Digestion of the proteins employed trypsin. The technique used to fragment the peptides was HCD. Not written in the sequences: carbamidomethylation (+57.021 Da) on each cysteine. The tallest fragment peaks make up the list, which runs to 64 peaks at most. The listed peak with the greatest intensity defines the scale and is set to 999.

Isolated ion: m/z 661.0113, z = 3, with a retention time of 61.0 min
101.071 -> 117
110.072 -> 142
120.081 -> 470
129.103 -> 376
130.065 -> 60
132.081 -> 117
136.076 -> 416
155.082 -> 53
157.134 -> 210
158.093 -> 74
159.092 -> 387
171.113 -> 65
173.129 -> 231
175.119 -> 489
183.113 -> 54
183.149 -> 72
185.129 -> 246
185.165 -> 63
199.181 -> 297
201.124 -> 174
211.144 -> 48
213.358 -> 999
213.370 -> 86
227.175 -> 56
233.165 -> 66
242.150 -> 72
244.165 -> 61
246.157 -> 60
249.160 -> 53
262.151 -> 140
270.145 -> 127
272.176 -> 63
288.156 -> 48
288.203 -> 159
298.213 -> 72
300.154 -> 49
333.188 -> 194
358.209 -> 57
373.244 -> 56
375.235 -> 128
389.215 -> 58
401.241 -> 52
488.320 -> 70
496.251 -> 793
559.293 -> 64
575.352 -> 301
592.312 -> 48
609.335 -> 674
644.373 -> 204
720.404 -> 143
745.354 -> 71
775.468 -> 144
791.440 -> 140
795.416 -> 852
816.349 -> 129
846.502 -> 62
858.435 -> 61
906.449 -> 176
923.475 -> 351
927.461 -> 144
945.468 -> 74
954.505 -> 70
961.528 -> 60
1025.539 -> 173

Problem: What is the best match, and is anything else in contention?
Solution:
1) ADIKEMGLSLQWLYSAR	confident

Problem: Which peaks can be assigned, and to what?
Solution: 101.071 [imm Q], 136.076 [imm Y], 158.093 [y1-NH3], 159.092 [imm W], 171.113 [internal GL], 173.129 [internal LS-CO], 175.119 [y1], 183.113 [internal LS-H2O], 201.124 [internal LS], 242.150 [internal LQ], 246.157 [y2], 270.145 [b5-H2O++], 300.154 [b3], 333.188 [y3], 496.251 [y4], 592.312 [y5-NH3], 609.335 [y5], 745.354 [b7], 795.416 [y6], 858.435 [b8], 906.449 [y7-NH3], 923.475 [y7], 927.461 [b9-H2O], 945.468 [b9]

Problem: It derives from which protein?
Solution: Transferrin receptor protein 1 (TFRC, P02786, Homo sapiens), residues 630 to 646.

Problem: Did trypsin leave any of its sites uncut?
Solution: 1 missed: after K4.